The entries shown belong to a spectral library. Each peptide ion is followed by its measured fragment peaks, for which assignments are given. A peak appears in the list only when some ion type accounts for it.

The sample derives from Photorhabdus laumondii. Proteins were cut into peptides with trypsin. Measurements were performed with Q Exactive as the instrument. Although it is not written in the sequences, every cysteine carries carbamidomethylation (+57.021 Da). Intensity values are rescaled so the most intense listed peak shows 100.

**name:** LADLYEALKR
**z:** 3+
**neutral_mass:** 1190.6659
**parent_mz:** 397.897
#	Ion m/z	INTENSITY	Annotation
1	84.082	2	imm. K-NH3
2	86.097	100	imm. L/I
3	102.056	1	imm. E
4	136.076	19	imm. Y
5	157.134	23	a2
6	159.077	10	int(AD-CO)
7	175.119	11	y1
8	185.129	9	b2
9	187.072	4	int(AD)
10	201.124	20	int(DL-CO)
11	229.118	6	int(DL)
12	249.160	5	int(LY-CO)
13	265.118	2	int(YE-CO)
14	277.155	2	int(LY)
15	293.114	3	int(YE)
16	300.155	7	b3
17	303.214	3	y2
18	308.694	2	y5²⁺
19	364.151	1	int(YEA)
20	390.224	13	y6²⁺
21	392.183	1	int(DLY)
22	416.298	5	y3
23	446.767	7	y7²⁺
24	487.335	17	y4
25	504.281	9	y8²⁺
26	539.799	9	y9²⁺
27	598.363	1	y5-H2O
28	616.378	26	y5
29	779.442	27	y6
30	892.523	3	y7
Probability: 99%

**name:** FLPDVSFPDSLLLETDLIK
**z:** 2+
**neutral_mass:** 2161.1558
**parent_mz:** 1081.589
#	Ion m/z	INTENSITY	Annotation
1	185.092	5	int(PD-CO)
2	213.087	53	int(PD)
3	233.165	22	a2
4	260.197	3	y2
5	261.160	12	b2
6	300.119	3	int(PDS)
7	312.156	47	int(PDV)
8	326.171	3	int(LPD)
9	373.281	3	y3
10	399.188	21	int(PDVS)
11	425.239	2	int(LPDV)
12	447.188	3	int(SFPD)
13	473.239	3	b4
14	488.308	3	y4
15	526.289	4	int(PDSLL)
16	544.313	6	a5
17	546.256	16	int(PDVSF)
18	572.305	7	b5
19	589.356	10	y5
20	631.348	2	a6
21	639.371	4	int(PDSLLL)
22	641.328	3	b6-H2O
23	659.340	4	b6
24	678.886	4	y12²⁺
25	718.398	9	y6
26	752.421	4	y13²⁺
27	778.413	3	a7
28	788.399	2	b7-H2O
29	806.410	3	b7
30	831.482	11	y7
31	942.504	2	y17-H2O²⁺
32	944.568	9	y8
33	951.509	15	y17²⁺
34	1057.653	4	y9
35	1144.684	8	y10
36	1259.711	5	y11
37	1338.753	3	y12-H2O
38	1356.765	100	y12
39	1503.833	19	y13
40	1590.867	30	y14
41	1689.934	5	y15
42	1804.959	3	y16
43	1902.021	8	y17
Probability: 99%